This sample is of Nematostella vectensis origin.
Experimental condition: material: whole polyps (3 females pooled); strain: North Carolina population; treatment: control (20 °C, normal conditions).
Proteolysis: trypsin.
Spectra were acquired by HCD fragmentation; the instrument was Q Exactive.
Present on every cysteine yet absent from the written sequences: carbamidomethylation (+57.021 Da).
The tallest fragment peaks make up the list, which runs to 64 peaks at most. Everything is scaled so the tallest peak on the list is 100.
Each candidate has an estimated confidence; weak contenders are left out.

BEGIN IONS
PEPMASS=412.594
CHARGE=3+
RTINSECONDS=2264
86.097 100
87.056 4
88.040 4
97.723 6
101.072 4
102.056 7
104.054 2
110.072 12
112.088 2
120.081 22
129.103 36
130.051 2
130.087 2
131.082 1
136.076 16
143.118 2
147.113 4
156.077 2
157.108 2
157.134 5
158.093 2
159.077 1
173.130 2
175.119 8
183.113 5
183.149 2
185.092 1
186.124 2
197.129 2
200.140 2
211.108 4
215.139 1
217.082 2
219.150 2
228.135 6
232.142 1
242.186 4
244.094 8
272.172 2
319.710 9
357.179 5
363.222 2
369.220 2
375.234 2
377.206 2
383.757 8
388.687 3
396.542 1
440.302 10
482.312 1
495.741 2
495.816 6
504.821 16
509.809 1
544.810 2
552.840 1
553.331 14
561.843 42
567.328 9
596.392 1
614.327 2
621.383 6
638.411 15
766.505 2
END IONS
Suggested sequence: INELKPIRPR (very high)
Modifications: none
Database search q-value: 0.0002
From protein: Glucosidase II subunit alpha (NEMVEDRAFT_v1g238696, A7RJ81)
Species: Nematostella vectensis
Fragment assignments:
- 86.10: imm(L/I)
- 87.06: imm(N)
- 102.06: imm(E)
- 112.09: imm(R-NH3)
- 157.11: y1-H2O+
- 158.09: y1-NH3+
- 175.12: y1+
- 200.14: a2+
- 211.11: b2-NH3+
- 228.14: b2+
- 242.19: int LK
- 244.09: int NE
- 272.17: y2+
- 319.71: y5++
- 357.18: b3+
- 383.76: y6++
- 440.30: y7++
- 495.82: y8-H2O++
- 504.82: y8++
- 552.84: y9-H2O++
- 553.33: y9-NH3++
- 561.84: y9++
- 621.38: y5-NH3+
- 638.41: y5+
- 766.51: y6+